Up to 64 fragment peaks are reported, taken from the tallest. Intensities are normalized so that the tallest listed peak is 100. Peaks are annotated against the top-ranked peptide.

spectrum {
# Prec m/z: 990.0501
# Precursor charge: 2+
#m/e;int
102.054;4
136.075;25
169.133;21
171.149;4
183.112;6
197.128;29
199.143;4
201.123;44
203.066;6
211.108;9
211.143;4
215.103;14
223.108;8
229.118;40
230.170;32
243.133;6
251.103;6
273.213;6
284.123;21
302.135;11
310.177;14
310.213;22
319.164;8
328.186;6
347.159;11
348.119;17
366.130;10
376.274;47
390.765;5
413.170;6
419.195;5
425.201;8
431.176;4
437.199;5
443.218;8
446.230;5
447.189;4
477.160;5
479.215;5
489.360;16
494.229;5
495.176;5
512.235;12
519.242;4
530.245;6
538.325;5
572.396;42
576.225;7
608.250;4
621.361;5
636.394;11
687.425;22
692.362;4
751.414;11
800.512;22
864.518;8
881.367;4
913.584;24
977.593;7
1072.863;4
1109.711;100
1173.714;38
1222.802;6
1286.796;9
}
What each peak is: 376.274 -> y(1) +K(+229.16) | 489.360 -> y(2) +I | 636.394 -> y(3) +M(+15.99) | 751.414 -> y(4) +D | 977.593 -> y(6) +IL | 1173.714 -> y(8) +PV | 1286.796 -> y(9) +L | 229.118 -> b(2) +EV | 328.186 -> b(3) +V | 443.218 -> b(4) +D | 530.245 -> b(5) +S | 572.396 -> y(3)-CH4SO | 687.425 -> y(4)-CH4SO | 800.512 -> y(5)-CH4SO | 1109.711 -> y(8)-CH4SO | 1222.802 -> y(9)-CH4SO | 211.108 -> b(2)-H2O | 310.177 -> b(3)-H2O | 425.201 -> b(4)-H2O | 512.235 -> b(5)-H2O | 102.054 -> a(1) | 201.123 -> a(2) | 284.123 -> int. VDS-H2O | 302.135 -> int. VDS | 310.213 -> int. LPV | 348.119 -> int. DSY-H2O | 366.130 -> int. DSY | 479.215 -> int. DSYL | 538.325 -> int. PVILD | 136.075 -> Imm-Y | 230.170 -> cleaved tag
Plausible peptides: {"EVVDSYLPVILDM(+15.99)IK(+229.16)": "secure"}
PTMs: oxidation on M13 and a TMT 6/10/11-plex tag on K15 | Calculated mass: 1978.0900 Da | Cleavages seen: 11 of 14 | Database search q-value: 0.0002 | Species: Mus musculus | Precursor neutral mass: 1978.086 Da | Order not shown by the fragments: E1-V2, P8-V9

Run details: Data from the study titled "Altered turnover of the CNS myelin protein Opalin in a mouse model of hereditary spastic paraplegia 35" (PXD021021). In terms of species, the sample is from Mus musculus. Sample details: material: brain myelin; mixed conditions: wild type and FA2H knockout at 6, 13 and 17 months. The protein sample was treated with trypsin for digestion. Analysis was carried out on LTQ Orbitrap Velos. Multiply charged fragments may be listed at their singly charged m/z, since the data were charge-deconvoluted.